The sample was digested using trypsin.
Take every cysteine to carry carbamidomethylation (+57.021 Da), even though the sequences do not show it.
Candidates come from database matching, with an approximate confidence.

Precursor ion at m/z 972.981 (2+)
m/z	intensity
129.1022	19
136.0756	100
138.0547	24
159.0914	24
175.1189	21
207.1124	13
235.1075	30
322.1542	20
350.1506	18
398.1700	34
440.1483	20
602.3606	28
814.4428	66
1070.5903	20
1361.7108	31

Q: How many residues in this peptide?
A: Number of residues: 15.

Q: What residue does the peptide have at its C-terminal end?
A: The residue is arginine (R).

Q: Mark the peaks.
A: 136.0756: immonium Y; 159.0914: immonium W; 175.1189: y1; 207.1124: a2; 235.1075: b2; 322.1542: internal YW-CO; 350.1506: internal YW; 398.1700: b3; 602.3606: y5; 814.4428: y7; 1070.5903: y9; 1361.7108: y11

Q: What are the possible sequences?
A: YAYWYQQKPDQSIVR
Conf.: very high
Close rivals: none

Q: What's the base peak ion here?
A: m/z 136.0756 = immonium Y; the immonium ion of tyrosine.

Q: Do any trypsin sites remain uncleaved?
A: The peptide contains none.